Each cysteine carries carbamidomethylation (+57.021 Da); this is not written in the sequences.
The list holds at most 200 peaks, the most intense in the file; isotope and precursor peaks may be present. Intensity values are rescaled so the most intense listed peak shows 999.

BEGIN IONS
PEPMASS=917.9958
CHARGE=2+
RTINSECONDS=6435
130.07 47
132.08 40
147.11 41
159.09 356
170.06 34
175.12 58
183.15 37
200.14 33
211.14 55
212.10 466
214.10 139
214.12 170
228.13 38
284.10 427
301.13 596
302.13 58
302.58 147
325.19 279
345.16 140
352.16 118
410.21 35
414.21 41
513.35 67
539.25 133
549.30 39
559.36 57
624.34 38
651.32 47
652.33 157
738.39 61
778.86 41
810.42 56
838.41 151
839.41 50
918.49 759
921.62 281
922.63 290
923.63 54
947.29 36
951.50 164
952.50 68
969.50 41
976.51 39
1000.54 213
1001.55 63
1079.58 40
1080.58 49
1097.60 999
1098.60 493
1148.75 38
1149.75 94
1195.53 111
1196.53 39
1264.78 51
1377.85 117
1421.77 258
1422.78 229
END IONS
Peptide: WNLPNLPPNTELWIK (prob. 0.90)
PTMs: none; Calculated monoisotopic mass: 1833.9778 Da; Precursor error: -0.4 ppm; Neutral mass: 1833.977 Da; Order not fixed by the main ion series: W1-N2, P4-L6, P8-E11, L12-I14
Ions assigned: 1097.60 y9, 301.13 b2, 1098.60 y9+i, 212.10 internal-PN, 284.10 b2-NH3, 159.09 imm. W, 325.19 internal-NLP, 1421.77 y12, 1422.78 y12+i, 1000.54 y8, 652.33 internal-PPNTEL, 539.25 internal-PPNTE, 1001.55 y8+i, 738.39 b6, 302.13 b2+i, 559.36 y4, 211.14 internal-LP, 1080.58 y9-NH3, 147.11 y1, 414.21 b3, 1079.58 y9-H2O, 549.30 y9^2, 228.13 internal-NL, 183.15 internal-LP-CO, 200.14 internal-NL-CO

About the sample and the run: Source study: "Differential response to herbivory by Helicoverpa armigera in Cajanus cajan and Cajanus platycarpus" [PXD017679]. Sample: Cajanus cajan. Protein cleavage by trypsin. Data acquired on Q Exactive HF.